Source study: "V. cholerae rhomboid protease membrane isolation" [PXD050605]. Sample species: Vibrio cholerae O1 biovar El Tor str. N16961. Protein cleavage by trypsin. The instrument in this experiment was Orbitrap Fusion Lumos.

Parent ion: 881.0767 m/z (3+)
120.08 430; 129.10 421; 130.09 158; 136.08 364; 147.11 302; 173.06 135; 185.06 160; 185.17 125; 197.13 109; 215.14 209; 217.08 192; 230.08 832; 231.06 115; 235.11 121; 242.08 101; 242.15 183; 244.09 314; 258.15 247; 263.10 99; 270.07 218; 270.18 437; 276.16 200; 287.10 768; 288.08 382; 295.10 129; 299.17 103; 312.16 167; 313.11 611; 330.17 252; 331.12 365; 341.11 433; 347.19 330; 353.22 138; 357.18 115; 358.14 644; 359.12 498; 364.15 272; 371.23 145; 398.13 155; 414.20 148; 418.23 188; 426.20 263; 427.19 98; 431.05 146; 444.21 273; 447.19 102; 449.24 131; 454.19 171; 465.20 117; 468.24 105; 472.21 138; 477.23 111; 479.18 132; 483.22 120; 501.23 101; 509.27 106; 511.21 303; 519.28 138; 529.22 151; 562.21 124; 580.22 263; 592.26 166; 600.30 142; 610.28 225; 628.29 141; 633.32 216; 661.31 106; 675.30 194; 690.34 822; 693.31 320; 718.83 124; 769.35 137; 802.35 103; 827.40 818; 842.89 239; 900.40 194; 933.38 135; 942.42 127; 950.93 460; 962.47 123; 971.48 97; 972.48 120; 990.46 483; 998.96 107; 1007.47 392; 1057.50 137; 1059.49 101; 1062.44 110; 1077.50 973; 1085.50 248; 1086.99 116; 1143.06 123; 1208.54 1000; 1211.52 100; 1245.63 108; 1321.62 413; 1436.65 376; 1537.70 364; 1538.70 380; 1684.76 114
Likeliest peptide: N(deam)DGALGVITDFTDIMSYHGNTAAEK
Confidence in the match: very likely
PTMs: deamidation on N1
Elemental formula: C113H173N29O42S
Mass error: +2.6 ppm
Intensity explained: 71%
Backbone bonds with an ion: 23 of 24
Protein match: Outer membrane protein U (ompU, P0C6Q6)
Location: 125-149
Species: Vibrio cholerae
Precursor neutral mass: 2640.208 Da
Residues the ladder does not order: N1-D2
Fragment assignments: 120.08 immonium F, 129.10 y1-H2O, 130.09 y1-NH3, 136.08 immonium Y, 147.11 y1, 173.06 internal-DG, 197.13 internal-IT-H2O, 215.14 internal-IT, 217.08 internal-TD, 231.06 b2, 235.11 internal-DF-CO, 242.15 internal-GAL, 244.09 internal-DGA, 258.15 y2-H2O, 263.10 internal-DF, 270.07 b3-H2O, 270.18 internal-LGV, 276.16 y2, 288.08 b3, 299.17 internal-GALG, 330.17 y3-NH3, 331.12 a4, 341.11 b4-H2O, 347.19 y3, 357.18 internal-DGAL, 359.12 b4, 364.15 internal-TDF, 371.23 internal-GVIT, 414.20 y8(2+), 418.23 y4, 444.21 a5, 454.19 b5-H2O, 465.20 internal-TDFT, 472.21 b5, 477.23 internal-ITDF, 479.18 internal-DFTD, 501.23 a6, 511.21 b6-H2O, 519.28 y5, 529.22 b6, 600.30 a7, 610.28 b7-H2O, 628.29 b7, 633.32 y6, 661.31 y12(2+), 690.34 y7, 718.83 y13(2+), 769.35 y14(2+), 827.40 y8, 842.89 y15(2+), 900.40 y16(2+), 942.42 y17-NH3(2+), 950.93 y17(2+), 990.46 y9, 998.96 y18-NH3(2+), 1007.47 y18(2+), 1059.49 y10-H2O, 1077.50 y10, 1085.50 y20(2+), 1208.54 y11, 1321.62 y12, 1436.65 y13, 1537.70 y14, 1538.70 y14 iso1, 1684.76 y15